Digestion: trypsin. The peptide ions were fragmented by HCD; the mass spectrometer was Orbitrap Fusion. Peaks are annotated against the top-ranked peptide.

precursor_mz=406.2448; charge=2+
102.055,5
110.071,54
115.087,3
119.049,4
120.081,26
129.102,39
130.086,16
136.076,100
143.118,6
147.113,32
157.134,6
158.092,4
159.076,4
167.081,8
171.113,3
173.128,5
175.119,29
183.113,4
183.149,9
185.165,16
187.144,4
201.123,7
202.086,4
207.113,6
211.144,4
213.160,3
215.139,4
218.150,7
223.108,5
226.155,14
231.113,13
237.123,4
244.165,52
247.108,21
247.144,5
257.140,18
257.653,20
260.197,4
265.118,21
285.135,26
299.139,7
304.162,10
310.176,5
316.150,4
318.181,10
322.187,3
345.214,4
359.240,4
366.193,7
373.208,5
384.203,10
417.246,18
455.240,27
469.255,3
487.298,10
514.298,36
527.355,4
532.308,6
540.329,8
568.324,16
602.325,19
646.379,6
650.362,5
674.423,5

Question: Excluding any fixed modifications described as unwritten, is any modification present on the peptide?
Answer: The answer is no.

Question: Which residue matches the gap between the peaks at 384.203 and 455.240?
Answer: gap=71.037; residue=alanine (A); residue mass=71.037

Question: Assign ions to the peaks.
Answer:
147.113	y1 +K
244.165	y2 +P
527.355	y5 +VAL
674.423	y6 +F
285.135	b2 +HF
384.203	b3 +V
455.240	b4 +A
568.324	b5 +L
129.102	y1-18
130.086	y1-17
226.155	y2-18
366.193	b3-18
257.140	a2
540.329	a5
318.181	FVA internal
110.071	Imm-H
120.081	Imm-F

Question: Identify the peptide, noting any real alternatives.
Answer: HFVALPK - 0.99